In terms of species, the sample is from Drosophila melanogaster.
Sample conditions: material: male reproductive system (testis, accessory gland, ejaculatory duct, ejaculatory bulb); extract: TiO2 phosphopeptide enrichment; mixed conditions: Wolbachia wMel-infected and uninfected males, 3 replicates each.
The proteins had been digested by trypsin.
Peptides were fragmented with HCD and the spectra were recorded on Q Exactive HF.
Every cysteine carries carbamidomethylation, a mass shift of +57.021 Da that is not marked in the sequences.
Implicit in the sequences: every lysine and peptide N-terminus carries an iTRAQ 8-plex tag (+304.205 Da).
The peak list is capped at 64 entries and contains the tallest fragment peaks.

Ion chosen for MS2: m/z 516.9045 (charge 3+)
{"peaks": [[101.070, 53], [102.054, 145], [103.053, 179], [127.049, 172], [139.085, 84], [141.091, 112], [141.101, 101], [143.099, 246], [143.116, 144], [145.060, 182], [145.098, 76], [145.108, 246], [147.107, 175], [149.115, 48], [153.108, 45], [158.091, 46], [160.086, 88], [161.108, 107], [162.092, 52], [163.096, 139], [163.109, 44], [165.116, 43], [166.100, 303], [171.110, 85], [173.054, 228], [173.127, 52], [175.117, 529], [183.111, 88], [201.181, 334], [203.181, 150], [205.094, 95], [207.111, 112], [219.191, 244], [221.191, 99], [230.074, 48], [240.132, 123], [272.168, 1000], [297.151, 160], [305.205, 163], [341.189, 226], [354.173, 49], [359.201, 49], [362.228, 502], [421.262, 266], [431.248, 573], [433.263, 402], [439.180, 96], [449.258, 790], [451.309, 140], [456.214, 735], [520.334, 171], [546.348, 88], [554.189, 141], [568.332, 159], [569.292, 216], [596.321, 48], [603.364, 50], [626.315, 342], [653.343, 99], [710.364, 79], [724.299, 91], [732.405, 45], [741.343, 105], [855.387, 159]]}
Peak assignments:
175.117	y1 +R
272.168	y2 +P
554.189	y4 +DS(+79.97)
724.299	y6 +GL
362.228	b1 +G
449.258	b2 +S
596.321	b3 +F
653.343	b4 +G
710.364	b5 +G
158.091	y1-17
341.189	y3-98
456.214	y4-98
569.292	y5-98
626.315	y6-98
741.343	y7-98
855.387	y9-98
431.248	b2-18
421.262	a2
568.332	a3
143.116	int. GL-28
145.060	int. GD-28
171.110	int. GL
173.054	int. GD
205.094	int. FG
230.074	int. GGD
Assignment: GSFGGDGLDS(+79.97)PR (secure, 99%)
PTMs: phosphorylation on S10 | Chemical formula: C55[13C]7H98N18[15N]O25P | Calculated mass: 1547.6924 Da | Bond coverage: 9 of 11 | Organism: Drosophila melanogaster | Observed mass: 1547.692 Da | Residues whose order the peaks leave open: G7-L8, D9-S10